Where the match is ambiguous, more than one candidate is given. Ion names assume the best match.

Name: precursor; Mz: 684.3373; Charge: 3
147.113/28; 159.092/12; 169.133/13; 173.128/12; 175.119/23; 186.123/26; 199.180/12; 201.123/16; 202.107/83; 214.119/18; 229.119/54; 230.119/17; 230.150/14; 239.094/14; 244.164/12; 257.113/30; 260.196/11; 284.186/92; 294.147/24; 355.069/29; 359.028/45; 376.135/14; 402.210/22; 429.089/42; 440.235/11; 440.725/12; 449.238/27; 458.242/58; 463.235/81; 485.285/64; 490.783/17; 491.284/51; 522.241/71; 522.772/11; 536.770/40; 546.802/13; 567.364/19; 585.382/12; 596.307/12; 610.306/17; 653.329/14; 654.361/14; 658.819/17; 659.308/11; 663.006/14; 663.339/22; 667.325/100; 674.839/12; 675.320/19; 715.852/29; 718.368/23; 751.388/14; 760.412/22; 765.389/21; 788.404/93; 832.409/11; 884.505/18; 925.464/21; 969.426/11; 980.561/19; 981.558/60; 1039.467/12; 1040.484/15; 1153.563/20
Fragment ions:
| m/z | ion |
|---|---|
| 147.113 | y1 +K |
| 294.147 | y2 +M[Oxidation] |
| 522.241 | y4 +PM |
| 718.368 | y6 +PV |
| 832.409 | y7 +N |
| 675.320 | b6 |
| 788.404 | b7 +L |
| 925.464 | b8 +H |
| 463.235 | b8^2 |
| 536.770 | b9^2 +F |
| 610.306 | b10^2 +F |
| 667.325 | b11^2 +N |
| 715.852 | b12^2 +P |
| 765.389 | b13^2 +V |
| 230.150 | y2-CH4SO |
| 458.242 | y4-CH4SO |
| 654.361 | y6-CH4SO |
| 760.412 | a7 |
| 663.006 | parent-CH4SO^3 |
| 376.135 | int PMM[Oxidation] |
| 663.339 | parent-CH4SO^3 iso1 |
Best candidate: QDRFAGLHFFNPVPMM[Oxidation]K
How sure: 0.90
Next best: QDRFAGLHFFNPVPM[Oxidation]MK - 0.05
Too few site-determining ions to place the modification firmly.
Elemental formula: C94H139N25O23S2 | Calculated monoisotopic mass: 2049.9917 Da | Precursor error: -0.8 ppm | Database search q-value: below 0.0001 | From protein: Hydroxyacyl-coenzyme A dehydrogenase, mitochondrial (Hadh, Q61425) | Protein positions: 163-179 | Taxon: Mus musculus | Neutral mass: 2049.990 Da

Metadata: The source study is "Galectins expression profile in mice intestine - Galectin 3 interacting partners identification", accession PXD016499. Sample organism: Mus musculus. Recorded for this sample: strain: C57BL/6; material: jejunum enterocytes. Enzymatic digestion was performed using trypsin. Peptide fragmentation: HCD.